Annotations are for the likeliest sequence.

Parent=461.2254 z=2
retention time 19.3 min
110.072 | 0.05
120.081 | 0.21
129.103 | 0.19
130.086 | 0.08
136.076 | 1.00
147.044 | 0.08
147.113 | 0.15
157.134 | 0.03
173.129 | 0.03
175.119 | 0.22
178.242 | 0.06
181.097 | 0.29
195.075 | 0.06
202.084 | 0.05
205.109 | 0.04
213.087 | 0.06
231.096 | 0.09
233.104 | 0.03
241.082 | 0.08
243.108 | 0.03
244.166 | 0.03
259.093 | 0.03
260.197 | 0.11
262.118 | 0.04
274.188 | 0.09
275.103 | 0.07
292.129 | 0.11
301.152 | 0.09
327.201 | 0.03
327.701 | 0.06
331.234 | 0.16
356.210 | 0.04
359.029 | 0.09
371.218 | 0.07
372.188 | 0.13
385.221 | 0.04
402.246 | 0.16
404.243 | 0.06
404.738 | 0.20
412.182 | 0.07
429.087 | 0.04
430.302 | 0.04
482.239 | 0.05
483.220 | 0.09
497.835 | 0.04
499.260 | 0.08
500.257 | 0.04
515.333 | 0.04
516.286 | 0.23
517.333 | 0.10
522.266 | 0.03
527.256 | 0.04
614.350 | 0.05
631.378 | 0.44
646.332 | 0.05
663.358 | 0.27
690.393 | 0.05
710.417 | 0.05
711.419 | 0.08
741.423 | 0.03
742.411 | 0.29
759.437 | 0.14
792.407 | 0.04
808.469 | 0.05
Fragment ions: 120.081 [immonium F], 175.119 [y1], 231.096 [a2], 241.082 [b2-H2O], 259.093 [b2], 274.188 [y2], 385.221 [y3-NH3], 402.246 [y3], 499.260 [y4-NH3], 516.286 [y4], 646.332 [y5-NH3], 663.358 [y5], 792.407 [y6]
Best hit: EEFNQVR
P(correct): 99%
Mods: none
Precursor error: +1.1 ppm
Matched intensity: 23%
Bonds covered: 6 of 6
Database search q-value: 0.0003
Measured neutral mass: 920.436 Da
Order taken from the database: none
Probable second peptide in the scan: YQNSVALK (2+, m/z 461.75): 147.113 [y1], 260.197 [y2], 292.129 [b2], 331.234 [y3], 430.302 [y4], 517.333 [y5], 631.378 [y6], 759.437 [y7]

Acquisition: Derived from Moorella thermoacetica ATCC 39073. Sample conditions: strain: ATCC 39073. Cleaved with trypsin. Peptides were fragmented with HCD and the spectra were recorded on Orbitrap Fusion Lumos.